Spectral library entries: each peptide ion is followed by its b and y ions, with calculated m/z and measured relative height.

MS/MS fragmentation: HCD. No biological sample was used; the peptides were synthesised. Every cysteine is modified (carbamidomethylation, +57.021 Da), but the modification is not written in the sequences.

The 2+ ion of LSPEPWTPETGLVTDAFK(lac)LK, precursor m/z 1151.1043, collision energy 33
147.113	47	y1
201.123	29	b2
260.197	60	y2
298.176	29	b3
427.219	51	b4
460.313	124	y3
524.271	7	b5
607.381	86	y4
678.419	215	y5
710.351	24	b6
745.909	81	y13++
793.445	67	y6
796.432	44	y14++
811.398	51	b7
894.493	196	y7
937.999	89	y16++
993.562	123	y8
1051.046	12	y18++
1106.646	35	y9
1163.667	129	y10
1264.715	135	y11
1393.757	47	y12
1490.810	999	y13
1591.858	188	y14
1777.937	25	y15
1874.990	76	y16

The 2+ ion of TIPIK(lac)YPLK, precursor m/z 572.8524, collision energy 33
147.113	171	y1
215.139	136	b2
260.197	35	y2
357.250	341	y3
360.718	5	y5++
417.260	30	y6++
465.787	999	y7++
520.313	204	y4
720.429	546	y5
833.513	273	y6
930.566	743	y7

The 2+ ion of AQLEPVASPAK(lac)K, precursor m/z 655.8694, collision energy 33
147.113	748	y1
200.103	642	b2
313.187	270	b3
347.229	90	y2
418.266	31	y3
435.258	82	y8++
442.230	57	b4
515.319	405	y4
602.351	181	y5
673.388	228	y6
772.456	31	y7
869.509	999	y8
998.552	106	y9
1111.636	171	y10

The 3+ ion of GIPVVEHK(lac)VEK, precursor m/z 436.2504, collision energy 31
147.113	549	y1
171.113	175	b2
268.166	26	b3
276.155	91	y2
356.703	17	y5++
375.224	126	y3
421.224	129	y6++
470.759	153	y7++
516.298	37	b9++
520.293	211	y8++
568.819	999	y9++
575.340	63	y4
595.345	14	b6
712.399	95	y5
732.404	7	b7
841.441	90	y6
940.510	190	y7
1039.578	37	y8

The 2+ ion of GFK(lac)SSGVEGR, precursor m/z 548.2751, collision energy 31
175.119	85	y1
205.097	135	b2
232.140	125	y2
302.656	3	y6++
361.183	88	y3
405.213	235	b3
432.709	3	b8++
446.230	155	y8++
460.251	45	y4
492.245	24	b4
517.273	111	y5
519.764	22	y9++
604.305	378	y6
636.299	2	b6
691.337	999	y7
891.453	269	y8

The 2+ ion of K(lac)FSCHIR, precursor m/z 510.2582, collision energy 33
175.119	999	y1
288.203	391	y2
348.192	264	b2
425.262	355	y3
435.224	262	b3

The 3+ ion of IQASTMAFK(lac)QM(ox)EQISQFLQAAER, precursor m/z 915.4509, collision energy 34
175.119	175	y1
242.150	999	b2
304.162	51	y2
313.187	75	b3
375.199	83	y3
400.219	16	b4
446.236	158	y4
501.267	23	b5
525.272	12	y9++
525.768	11	b9++
574.294	136	y5
632.307	16	b6
687.378	133	y6
703.344	12	b7
834.447	185	y7
850.413	21	b8
962.505	95	y8
1049.537	464	y9
1050.529	287	b9
1162.621	167	y10
1178.587	12	b10
1290.680	81	y11
1419.723	60	y12
1566.758	20	y13
1694.817	17	y14

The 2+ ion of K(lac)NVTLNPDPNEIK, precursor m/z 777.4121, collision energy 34
147.113	78	y1
260.197	78	y2
315.166	604	b2
389.239	27	y3
414.235	300	b3
503.282	26	y4
515.282	76	b4
600.335	999	y5
628.366	37	b5
715.362	46	y6
812.415	490	y7
926.458	223	y8
954.489	12	b8
1039.542	147	y9
1140.589	292	y10
1239.658	132	y11
1353.701	54	y12

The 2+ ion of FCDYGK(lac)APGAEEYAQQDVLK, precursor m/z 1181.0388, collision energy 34
147.113	89	y1
474.292	101	y4
602.351	113	y5
730.409	182	y6
801.446	132	y7
964.510	120	y8
1093.552	126	y9
1350.654	145	y12
1447.706	999	y13
1518.743	290	y14

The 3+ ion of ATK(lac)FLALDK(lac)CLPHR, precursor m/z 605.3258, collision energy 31
173.092	528	b2
175.119	624	y1
187.108	19	b3++
261.661	17	y4++
312.178	112	y2
317.184	72	b5++
341.676	45	y5++
352.703	7	b6++
373.208	310	b3
409.231	999	y3
466.758	13	b8++
520.277	68	b4
522.315	228	y4
633.361	27	b5
646.831	3	b10++
704.398	39	b6
751.900	14	b12++
817.482	38	b7
821.443	12	y12++
882.461	12	y6
997.488	16	y7
1132.625	6	b9